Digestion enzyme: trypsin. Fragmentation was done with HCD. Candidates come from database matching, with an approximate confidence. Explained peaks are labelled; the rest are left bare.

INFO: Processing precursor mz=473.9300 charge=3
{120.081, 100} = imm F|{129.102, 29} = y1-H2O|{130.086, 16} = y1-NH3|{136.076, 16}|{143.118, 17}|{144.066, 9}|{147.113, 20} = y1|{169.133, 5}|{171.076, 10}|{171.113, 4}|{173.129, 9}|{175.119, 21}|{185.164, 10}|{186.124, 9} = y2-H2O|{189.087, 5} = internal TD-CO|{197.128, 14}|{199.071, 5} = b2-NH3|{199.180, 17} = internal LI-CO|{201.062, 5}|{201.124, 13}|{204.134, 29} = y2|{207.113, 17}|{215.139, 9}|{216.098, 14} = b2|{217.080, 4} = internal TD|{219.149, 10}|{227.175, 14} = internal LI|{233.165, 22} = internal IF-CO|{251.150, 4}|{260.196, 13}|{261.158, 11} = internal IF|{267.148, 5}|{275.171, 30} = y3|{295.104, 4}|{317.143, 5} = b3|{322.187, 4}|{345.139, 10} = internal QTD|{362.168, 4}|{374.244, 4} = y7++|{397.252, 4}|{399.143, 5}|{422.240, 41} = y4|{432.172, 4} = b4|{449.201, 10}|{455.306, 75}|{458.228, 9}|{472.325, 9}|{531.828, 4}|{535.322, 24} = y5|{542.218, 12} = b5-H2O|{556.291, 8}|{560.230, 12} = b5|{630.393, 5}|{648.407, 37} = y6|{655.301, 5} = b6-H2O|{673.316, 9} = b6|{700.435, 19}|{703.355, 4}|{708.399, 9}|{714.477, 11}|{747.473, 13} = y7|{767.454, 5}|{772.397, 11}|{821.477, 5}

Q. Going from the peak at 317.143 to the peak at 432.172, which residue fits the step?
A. A difference of 115.029 is observed; it matches aspartate (D), residue mass 115.027.

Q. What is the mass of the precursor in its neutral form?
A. Using (m/z − 1.00728) × 3, the mass is 1418.768 Da.

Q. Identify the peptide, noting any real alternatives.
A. {"SQTDQLVLIFAGK": 0.99}

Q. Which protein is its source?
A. Ubiquilin-2 (UBQLN2, Q9UHD9), residues 67 to 79.

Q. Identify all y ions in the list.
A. y1, y2, y3, y4, y5, y6 and y7.